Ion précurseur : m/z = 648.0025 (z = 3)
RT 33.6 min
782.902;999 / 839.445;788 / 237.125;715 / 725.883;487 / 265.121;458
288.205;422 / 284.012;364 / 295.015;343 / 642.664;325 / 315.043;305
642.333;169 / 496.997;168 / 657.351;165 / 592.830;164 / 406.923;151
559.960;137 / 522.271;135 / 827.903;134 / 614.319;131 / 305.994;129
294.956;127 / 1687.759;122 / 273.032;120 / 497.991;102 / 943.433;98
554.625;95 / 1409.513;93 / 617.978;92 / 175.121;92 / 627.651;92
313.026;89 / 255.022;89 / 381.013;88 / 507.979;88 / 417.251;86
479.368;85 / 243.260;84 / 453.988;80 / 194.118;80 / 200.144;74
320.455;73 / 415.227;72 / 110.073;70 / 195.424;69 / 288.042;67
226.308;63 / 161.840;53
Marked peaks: y1 +R 175.121; y2 +L 288.205; y3 +E 417.251; y10++ 592.830; y11++ +E 657.351; y12++ +H 725.883; y13++ +N 782.902; y13+++ 522.271; y14++ +L 839.445; y15+++ +Y 614.319; b2 +TY 265.121; b8 943.433; b14++ 827.903; a2 237.125; prec-NH3+++ 642.333; immonium H 110.073; prec-NH3+++ iso1 642.664
Candidate: TYLNHEGQLSRPEELR
Confidence: high, 99%
Mods: none
Theoretical neutral mass: 1940.9704 Da
Precursor mass error: +7.8 ppm
Share of listed intensity explained: 60%
Cleavages seen: 10 of 15
Protein's organism: Homo sapiens

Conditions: Biological source: Homo sapiens. The fragmentation method was HCD.